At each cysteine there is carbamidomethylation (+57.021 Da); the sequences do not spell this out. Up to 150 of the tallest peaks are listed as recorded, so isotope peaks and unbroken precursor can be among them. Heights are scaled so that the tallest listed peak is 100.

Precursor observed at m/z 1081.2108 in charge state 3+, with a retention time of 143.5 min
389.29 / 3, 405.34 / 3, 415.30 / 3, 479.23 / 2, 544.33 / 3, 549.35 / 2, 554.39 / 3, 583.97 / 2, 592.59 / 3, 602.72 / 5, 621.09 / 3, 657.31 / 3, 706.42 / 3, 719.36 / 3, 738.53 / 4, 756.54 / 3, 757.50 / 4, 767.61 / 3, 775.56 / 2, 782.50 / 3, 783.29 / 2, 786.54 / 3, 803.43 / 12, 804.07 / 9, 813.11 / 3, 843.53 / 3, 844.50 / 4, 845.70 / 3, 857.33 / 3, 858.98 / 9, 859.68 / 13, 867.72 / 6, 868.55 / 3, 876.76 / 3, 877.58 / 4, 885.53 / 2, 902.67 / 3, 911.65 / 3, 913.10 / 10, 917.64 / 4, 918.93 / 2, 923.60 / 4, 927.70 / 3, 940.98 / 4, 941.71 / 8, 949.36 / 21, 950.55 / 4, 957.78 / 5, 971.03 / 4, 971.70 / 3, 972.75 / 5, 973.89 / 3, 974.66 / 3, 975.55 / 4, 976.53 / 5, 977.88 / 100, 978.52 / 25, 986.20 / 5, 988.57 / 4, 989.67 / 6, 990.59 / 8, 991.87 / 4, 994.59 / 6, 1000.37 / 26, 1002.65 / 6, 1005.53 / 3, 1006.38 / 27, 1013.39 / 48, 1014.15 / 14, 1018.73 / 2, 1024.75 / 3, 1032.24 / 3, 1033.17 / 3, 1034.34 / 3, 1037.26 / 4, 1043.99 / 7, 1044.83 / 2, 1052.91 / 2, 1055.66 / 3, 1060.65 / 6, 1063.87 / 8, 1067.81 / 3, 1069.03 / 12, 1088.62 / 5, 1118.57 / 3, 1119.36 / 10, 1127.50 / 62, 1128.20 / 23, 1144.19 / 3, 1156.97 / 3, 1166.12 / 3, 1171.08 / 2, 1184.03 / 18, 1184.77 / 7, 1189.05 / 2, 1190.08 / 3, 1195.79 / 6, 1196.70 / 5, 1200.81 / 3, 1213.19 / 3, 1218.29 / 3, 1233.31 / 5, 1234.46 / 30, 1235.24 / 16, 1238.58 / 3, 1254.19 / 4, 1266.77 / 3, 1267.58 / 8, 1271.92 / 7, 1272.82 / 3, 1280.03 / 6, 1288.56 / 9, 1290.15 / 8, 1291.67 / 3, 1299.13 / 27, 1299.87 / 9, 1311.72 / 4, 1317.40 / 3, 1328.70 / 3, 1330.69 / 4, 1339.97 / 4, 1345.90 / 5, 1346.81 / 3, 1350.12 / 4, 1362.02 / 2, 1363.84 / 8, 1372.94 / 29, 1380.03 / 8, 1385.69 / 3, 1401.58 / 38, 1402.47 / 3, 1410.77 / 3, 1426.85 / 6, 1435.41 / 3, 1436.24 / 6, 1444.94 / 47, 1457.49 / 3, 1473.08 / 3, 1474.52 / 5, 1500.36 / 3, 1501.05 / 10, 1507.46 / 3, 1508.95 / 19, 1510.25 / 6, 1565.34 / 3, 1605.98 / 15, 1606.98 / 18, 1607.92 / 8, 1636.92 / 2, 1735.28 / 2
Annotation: 544.33 (y4) | 756.54 (y6) | 775.56 (b7) | 803.43 (y13++) | 885.53 (y7) | 949.36 (y15++) | 977.88 (y16++) | 989.67 (b9) | 1013.39 (y17++) | 1127.50 (y19++) | 1184.03 (y20++) | 1195.79 (y9) | 1196.70 (y9 isotope) | 1234.46 (y21++) | 1266.77 (y10) | 1299.13 (y22++) | 1345.90 (b13) | 1346.81 (b13 isotope) | 1380.03 (y11) | 1508.95 (y12 or b14) | 1605.98 (y13) | 1606.98 (y13 isotope) | 1636.92 (b15)
Plausible peptides:
* LIQSGFETLVEAGYQPELAYFEVLHEMK 90%
Mods: none; Molecular formula: C150H225N33O45S; Calculated monoisotopic mass: 3240.6053 Da; Mass error: +1.6 ppm; Intensity explained: 36%; Bond coverage: 14 of 27; From protein: Ketol-acid reductoisomerase (NADP(+)) (ilvC, A6QIQ2); Organism: Staphylococcus aureus

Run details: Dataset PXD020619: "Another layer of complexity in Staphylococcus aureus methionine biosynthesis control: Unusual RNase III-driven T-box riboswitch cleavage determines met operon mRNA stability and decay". Species of origin: Staphylococcus aureus subsp. aureus str. Newman. Cleaved with trypsin. The method of fragmentation was CID. The fragment scans are low resolution (about ±0.5 m/z).